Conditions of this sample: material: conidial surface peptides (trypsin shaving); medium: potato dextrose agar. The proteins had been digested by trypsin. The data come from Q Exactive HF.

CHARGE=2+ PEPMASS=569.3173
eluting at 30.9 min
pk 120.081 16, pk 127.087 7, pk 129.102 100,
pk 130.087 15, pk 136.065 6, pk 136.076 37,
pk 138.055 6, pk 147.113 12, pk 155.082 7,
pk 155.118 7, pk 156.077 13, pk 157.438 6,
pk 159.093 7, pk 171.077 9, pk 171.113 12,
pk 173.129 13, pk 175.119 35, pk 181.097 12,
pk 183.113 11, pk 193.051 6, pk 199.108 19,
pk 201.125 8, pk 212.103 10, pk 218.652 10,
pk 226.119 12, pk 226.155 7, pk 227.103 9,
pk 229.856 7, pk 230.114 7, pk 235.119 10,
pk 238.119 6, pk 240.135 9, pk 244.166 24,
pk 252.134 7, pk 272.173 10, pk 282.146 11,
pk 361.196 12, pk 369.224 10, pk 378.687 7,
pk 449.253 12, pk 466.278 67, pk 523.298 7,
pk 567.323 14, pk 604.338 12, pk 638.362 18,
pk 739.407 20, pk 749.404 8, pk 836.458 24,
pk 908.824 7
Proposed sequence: ISTPTATPPPR (firm, 99%)
Mods: none
Calculated mass: 1136.6190 Da
Precursor mass error: +0.9 ppm
Bonds covered: 9 of 10
Residues whose order the peaks leave open: I1-S2
Fragment ions:
- 173.13: a2
- 175.12: y1
- 183.11: b2-H2O
- 201.13: b2
- 272.17: y2
- 369.22: y3
- 449.25: y4-NH3
- 466.28: y4
- 567.32: y5
- 638.36: y6
- 739.41: y7
- 836.46: y8